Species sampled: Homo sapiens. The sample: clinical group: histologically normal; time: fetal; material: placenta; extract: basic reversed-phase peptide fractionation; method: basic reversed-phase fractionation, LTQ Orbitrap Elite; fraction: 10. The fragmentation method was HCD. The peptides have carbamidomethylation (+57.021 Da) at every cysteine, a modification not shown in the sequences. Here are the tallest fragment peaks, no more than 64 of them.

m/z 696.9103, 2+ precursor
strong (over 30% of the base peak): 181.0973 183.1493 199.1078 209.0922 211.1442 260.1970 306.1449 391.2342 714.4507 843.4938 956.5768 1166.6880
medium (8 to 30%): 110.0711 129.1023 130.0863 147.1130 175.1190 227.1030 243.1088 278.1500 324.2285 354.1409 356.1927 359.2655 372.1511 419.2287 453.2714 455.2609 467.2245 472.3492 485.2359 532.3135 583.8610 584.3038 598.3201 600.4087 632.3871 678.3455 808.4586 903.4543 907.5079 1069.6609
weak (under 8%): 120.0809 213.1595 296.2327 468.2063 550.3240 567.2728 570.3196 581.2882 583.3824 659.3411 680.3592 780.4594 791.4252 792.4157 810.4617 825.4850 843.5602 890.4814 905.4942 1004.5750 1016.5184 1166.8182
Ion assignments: y1 +K = 147.1130, y2 +L = 260.1970, y3 +V = 359.2655, y4 +L = 472.3492, y5 +Q = 600.4087, y6 +N = 714.4507, y7 +E = 843.4938, y8 +L = 956.5768, y9 +L = 1069.6609, y10++ +P = 583.8610, y11++ +P = 632.3871, b2 +EP = 227.1030, b5 +PLL = 550.3240, y1-H2O = 129.1023, y1-NH3 = 130.0863, y5-NH3 = 583.3824, y7-H2O = 825.4850, b2-H2O = 209.0922, b3-H2O = 306.1449, b4-H2O = 419.2287, b5-H2O = 532.3135, b8-H2O = 903.4543, a2 = 199.1078, int(PL-CO) = 183.1493, int(PL) = 211.1442, int(LV) = 213.1595, int(NQ) = 243.1088, int(PLL) = 324.2285, int(ENQ-H2O) = 354.1409, int(NQL) = 356.1927, int(ENQ) = 372.1511, int(PLLE) = 453.2714, int(NQLV) = 455.2609, int(LENQ) = 485.2359
Hits:
- EPPLLENQLVLK, 0.99
Formula: C64H109N15O19 | Explained intensity: 70% | Backbone bonds with an ion: 11 of 11 | Protein match: Sushi, von Willebrand factor type A, EGF and pentraxin domain-containing protein 1 (SVEP1, Q4LDE5) | Precursor neutral mass: 1391.806 Da | Order not fixed by the main ion series: none